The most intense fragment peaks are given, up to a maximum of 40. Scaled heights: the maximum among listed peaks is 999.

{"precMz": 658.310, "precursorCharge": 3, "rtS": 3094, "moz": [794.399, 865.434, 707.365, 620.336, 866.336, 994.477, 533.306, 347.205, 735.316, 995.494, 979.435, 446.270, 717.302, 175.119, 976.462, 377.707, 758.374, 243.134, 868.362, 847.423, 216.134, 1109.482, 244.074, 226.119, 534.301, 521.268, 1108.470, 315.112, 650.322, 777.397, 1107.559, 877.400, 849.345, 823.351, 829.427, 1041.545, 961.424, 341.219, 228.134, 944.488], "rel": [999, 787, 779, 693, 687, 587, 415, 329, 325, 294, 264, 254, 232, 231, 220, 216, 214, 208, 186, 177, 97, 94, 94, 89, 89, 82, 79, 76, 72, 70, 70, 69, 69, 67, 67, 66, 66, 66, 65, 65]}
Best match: SKSDSETMIEASSSSVATR (prob. 99%)
Explained intensity: 72%
Cleavages seen: 12 of 18
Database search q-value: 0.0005
From protein: DNA (cytosine-5)-methyltransferase 1 (Dnmt1, Q9Z330)
Protein positions: 138-156
Measured neutral mass: 1971.908 Da
Order taken from the database: S1-K2, S3-T7, A17-T18
Ion assignments: 175.119 y1, 216.134 b2, 243.134 int(IE), 347.205 y3, 446.270 y4, 533.306 y5, 620.336 y6, 707.365 y7, 717.302 b7-H2O, 735.316 b7, 794.399 y8, 847.423 y9-H2O, 865.434 y9, 961.424 b9-H2O, 976.462 y10-H2O, 979.435 b9, 994.477 y10, 1107.559 y11, 1108.470 b10, 1109.482 b10 isotope

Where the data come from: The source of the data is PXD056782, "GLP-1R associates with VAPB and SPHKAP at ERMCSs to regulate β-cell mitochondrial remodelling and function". Sample organism: Rattus norvegicus. Conditions of this sample: material: beta cell line (insulinoma cells); extract: anti-FLAG co-immunoprecipitate, on-bead tryptic digest. Proteolysis was carried out with trypsin. Instrument used: Q Exactive. Fragmentation used: HCD.